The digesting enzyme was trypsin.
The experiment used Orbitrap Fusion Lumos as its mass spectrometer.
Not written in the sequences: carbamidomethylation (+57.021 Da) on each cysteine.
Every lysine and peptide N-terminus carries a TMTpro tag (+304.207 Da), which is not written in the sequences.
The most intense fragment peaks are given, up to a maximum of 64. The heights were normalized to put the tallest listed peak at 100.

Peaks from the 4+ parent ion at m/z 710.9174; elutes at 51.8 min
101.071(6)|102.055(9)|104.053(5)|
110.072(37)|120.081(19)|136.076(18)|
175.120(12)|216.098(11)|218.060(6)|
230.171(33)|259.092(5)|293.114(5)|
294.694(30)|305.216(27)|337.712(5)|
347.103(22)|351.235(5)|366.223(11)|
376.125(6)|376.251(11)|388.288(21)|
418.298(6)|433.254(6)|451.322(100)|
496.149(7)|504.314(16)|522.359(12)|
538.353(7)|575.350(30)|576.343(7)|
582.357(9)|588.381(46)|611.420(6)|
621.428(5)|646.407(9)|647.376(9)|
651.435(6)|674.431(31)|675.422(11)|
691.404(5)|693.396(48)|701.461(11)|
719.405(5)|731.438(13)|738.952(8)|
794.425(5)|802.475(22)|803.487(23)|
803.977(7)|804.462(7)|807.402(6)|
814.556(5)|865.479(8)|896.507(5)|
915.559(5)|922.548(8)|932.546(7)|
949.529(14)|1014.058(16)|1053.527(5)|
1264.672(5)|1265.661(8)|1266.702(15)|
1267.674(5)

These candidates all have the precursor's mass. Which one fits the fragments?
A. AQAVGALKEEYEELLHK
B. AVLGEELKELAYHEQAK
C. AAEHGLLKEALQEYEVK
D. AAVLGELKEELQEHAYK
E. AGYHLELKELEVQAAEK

Answer: A
Totals of matched b and y ions: 17 for A, 3 for B, 2 for C, 3 for D and 2 for E.

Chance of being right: 0.99
Peak labels: imm(Q) = 101.07; imm(E) = 102.06; imm(H) = 110.07; imm(Y) = 136.08; int. EE = 259.09; int. EY = 293.11; y2++ = 294.69; intact tag = 305.22; y3++ = 351.24; b1 = 376.25; y1 = 451.32; b2 = 504.31; b3 = 575.35; y2 = 588.38; b8++ = 674.43; y3 = 701.46; b5 = 731.44; b9++ = 738.95; b6 = 802.48; b10++ = 803.49; y4 = 814.56; b7 = 915.56; b12++ = 949.53; b13++ = 1014.06